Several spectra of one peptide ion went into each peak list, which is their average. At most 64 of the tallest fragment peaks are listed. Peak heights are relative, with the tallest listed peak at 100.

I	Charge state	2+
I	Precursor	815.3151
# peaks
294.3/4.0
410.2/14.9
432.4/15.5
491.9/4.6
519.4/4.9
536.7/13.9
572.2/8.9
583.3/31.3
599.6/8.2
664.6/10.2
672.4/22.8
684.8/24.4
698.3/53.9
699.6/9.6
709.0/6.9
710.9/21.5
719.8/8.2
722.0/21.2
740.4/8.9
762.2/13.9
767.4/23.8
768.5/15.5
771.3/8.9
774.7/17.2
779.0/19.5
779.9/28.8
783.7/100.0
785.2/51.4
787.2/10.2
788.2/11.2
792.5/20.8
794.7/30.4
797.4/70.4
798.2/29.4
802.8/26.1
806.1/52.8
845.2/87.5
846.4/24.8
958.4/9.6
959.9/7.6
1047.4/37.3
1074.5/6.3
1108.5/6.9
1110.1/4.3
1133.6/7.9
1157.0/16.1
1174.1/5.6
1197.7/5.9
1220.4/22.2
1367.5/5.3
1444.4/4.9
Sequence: M[+15.9949]DFM[+15.9949]DIFDSSM[+15.9949]SR (prob. 99%)
Monoisotopic mass: 1628.6157 Da
Protein: SAGA complex/NuA4 acetyltransferase complex subunit Tra1 (tra1, Q9HFE8)
Protein's organism: Schizosaccharomyces pombe
Interpreted peaks: 845.2 is y7; 698.3 is y6; 806.1 is parent-H2O^2+; 785.2 is b6; 1047.4 is b8; 583.3 is y5; 767.4 is b6-H2O; 672.4 is b5; 1220.4 is y10; 410.2 is b3; 958.4 is y8; 1367.5 is y11

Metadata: The sample analysed here came from Schizosaccharomyces pombe. The experiment used CID for fragmentation. Fragment masses are of low resolution, good to about 0.5 m/z.